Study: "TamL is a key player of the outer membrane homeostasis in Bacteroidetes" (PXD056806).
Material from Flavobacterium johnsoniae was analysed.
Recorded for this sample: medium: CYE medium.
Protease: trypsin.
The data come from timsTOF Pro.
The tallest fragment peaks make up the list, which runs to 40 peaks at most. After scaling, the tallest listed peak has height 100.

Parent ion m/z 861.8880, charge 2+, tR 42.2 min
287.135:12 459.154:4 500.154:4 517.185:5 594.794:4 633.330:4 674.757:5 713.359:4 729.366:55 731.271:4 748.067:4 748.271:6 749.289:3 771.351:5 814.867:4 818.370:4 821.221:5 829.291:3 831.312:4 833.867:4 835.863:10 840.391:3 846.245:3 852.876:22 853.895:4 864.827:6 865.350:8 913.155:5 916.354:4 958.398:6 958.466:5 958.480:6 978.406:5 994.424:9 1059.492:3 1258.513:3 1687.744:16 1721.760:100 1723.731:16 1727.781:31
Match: QGTDDFTTQPTGNAGGR (prob. 80%)
Precursor neutral mass: 1721.761 Da
Peaks accounted for:
ion	m/z
b3	287.14
b5-NH3	500.15
b5	517.19
y12-H2O^2	594.79
y8	729.37
b7-NH3	748.27
y9-NH3	840.39
precursor-H2O^2	852.88
y10	958.47
b9	994.42